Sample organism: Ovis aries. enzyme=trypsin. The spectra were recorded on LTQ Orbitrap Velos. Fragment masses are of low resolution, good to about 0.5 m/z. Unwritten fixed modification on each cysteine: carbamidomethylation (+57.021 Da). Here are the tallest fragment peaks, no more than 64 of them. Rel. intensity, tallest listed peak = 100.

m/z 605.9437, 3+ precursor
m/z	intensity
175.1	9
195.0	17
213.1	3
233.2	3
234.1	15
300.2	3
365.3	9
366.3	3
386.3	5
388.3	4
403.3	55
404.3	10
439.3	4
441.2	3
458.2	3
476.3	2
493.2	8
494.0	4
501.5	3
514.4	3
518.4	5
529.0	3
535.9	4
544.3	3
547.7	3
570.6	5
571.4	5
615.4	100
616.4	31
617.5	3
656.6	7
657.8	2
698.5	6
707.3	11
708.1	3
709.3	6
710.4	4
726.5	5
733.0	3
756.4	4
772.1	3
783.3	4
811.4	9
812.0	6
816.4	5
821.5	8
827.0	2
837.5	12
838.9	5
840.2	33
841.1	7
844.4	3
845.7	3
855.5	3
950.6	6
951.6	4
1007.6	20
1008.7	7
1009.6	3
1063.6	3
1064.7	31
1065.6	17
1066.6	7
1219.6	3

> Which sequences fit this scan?
HGGLQYCRNDPDVER
Estimated confidence: 0.99
Next best: nothing close

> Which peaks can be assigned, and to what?
175.1: y1 | 195.0: b2 | 234.1: b3-H2O | 365.3: b4 | 366.3: b4 iso1 | 386.3: y3-NH3 | 403.3: y3 | 404.3: y3 iso1 | 476.3: b5-NH3 | 493.2: b5 | 518.4: y4 | 615.4: y5 | 616.4: y5 iso1 | 707.3: b12++ | 726.5: y11++ | 811.4: y13++ | 816.4: b7 | 821.5: b14++ | 840.2: y14++ | 844.4: y7

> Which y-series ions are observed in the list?
y1, y3, y4, y5, y7, y11, y13 and y14.

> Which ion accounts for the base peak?
Ion: y5. m/z: 615.4. Corresponds to the last 5 residues (PDVER), charge 1+.